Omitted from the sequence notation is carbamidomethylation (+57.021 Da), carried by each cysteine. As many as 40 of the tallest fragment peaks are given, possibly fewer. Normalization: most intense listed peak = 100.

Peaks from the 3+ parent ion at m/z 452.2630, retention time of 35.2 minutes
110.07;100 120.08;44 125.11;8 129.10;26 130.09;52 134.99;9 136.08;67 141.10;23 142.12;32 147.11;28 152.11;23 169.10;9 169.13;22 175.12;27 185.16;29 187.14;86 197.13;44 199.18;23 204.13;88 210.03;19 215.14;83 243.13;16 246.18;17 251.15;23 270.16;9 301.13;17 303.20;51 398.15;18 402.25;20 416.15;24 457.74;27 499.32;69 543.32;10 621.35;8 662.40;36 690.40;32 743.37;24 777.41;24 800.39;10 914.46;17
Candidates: unidentified

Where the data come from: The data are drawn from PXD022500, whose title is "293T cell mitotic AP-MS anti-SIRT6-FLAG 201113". The sample derives from Homo sapiens. The sample: strain: HEK293T; material: cells; treatment: paclitaxel (mitotic arrest); time: mitosis; medium: DMEM with 10% fetal bovine serum; extract: anti-FLAG immunoprecipitation, in-gel digest. The protease here was trypsin. Spectra from Q Exactive HF, fragmentation method HCD.